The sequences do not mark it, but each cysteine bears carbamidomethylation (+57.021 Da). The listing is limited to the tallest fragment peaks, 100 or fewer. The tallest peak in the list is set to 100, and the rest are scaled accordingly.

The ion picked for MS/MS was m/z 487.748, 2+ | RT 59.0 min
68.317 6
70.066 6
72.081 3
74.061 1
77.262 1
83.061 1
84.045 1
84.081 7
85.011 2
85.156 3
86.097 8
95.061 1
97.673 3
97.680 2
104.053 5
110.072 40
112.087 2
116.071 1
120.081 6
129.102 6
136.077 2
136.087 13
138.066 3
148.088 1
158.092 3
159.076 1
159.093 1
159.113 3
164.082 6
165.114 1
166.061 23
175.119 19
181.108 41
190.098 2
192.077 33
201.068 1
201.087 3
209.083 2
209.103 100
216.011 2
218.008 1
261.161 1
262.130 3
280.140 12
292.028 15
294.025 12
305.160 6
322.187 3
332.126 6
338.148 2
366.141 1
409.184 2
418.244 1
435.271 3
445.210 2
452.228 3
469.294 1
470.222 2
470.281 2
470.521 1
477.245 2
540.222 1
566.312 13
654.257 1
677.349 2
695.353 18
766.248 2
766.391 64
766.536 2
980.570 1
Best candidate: AHAEMLFR
Posterior probability: 0.99
Next best: nothing close
Elemental formula: C43H67N13O11S | Calculated monoisotopic mass: 973.4804 Da | Bond coverage: 7 of 7 | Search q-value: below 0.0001 | Source protein: Dnaj-like protein (LtaPh_3011400, A0A640KMY6) | Location: 108-115 | Order taken from the database: none
Peak assignments: 84.045 -> immonium E-H2O, 86.097 -> immonium L/I, 104.053 -> immonium M, 110.072 -> immonium H, 112.087 -> immonium R-NH3, 120.081 -> immonium F, 158.092 -> y1-NH3, 175.119 -> y1, 181.108 -> a2, 201.087 -> internal AE, 209.103 -> b2, 261.161 -> internal LF, 262.130 -> b3-H2O, 280.140 -> b3, 305.160 -> y2-NH3, 322.187 -> y2, 332.126 -> internal AEM, 338.148 -> internal HAE, 409.184 -> b4, 418.244 -> y3-NH3, 435.271 -> y3, 445.210 -> internal AEML, 452.228 -> y7 2+, 540.222 -> b5, 566.312 -> y4, 677.349 -> y5-H2O, 695.353 -> y5, 766.391 -> y6

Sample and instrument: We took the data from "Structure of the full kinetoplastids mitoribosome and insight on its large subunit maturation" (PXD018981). Organisms in this study: Leishmania tarentolae and Trypanosoma cruzi cruzi. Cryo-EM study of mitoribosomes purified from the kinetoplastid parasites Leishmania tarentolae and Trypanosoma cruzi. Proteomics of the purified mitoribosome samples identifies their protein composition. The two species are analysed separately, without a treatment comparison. Digestion was done with trypsin. MS/MS on Q Exactive, fragmentation by HCD.